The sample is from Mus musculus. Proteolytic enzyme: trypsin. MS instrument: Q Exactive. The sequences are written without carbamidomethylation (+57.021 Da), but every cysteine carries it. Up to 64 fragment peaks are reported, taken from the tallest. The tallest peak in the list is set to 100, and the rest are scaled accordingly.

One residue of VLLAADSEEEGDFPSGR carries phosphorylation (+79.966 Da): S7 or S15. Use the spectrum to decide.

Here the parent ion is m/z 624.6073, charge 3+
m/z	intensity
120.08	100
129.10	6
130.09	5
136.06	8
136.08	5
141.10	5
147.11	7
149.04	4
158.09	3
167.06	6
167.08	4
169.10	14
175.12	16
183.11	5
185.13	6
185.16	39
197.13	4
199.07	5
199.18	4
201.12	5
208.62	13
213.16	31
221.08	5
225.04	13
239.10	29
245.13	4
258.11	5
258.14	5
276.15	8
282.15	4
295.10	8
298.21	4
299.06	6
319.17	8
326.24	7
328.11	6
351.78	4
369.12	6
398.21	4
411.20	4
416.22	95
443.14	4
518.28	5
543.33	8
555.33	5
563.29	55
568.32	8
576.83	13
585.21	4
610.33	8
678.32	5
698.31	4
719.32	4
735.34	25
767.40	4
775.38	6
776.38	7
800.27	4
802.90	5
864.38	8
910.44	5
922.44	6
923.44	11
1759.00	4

S7 bears the modification, and the peptide is VLLAADS(ph)EEEGDFPSGR. Placement on S7 fits y4 at 416.22, y5 at 563.29 and y7 at 735.34; placement on S15 does not.

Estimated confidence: confident, 99%
Fragment matches: 175.12 = y1 | 319.17 = y3 | 416.22 = y4 | 208.62 = y4++ | 563.29 = y5 | 282.15 = y5++ | 678.32 = y6 | 735.34 = y7 | 864.38 = y8 | 213.16 = b2 | 326.24 = b3 | 158.09 = y1-NH3 | 398.21 = y4-H2O | 910.44 = b9-H3PO4 | 185.16 = a2 | 185.13 = int LA | 245.13 = int FP | 258.11 = int AAD | 298.21 = int LLA | 120.08 = imm. F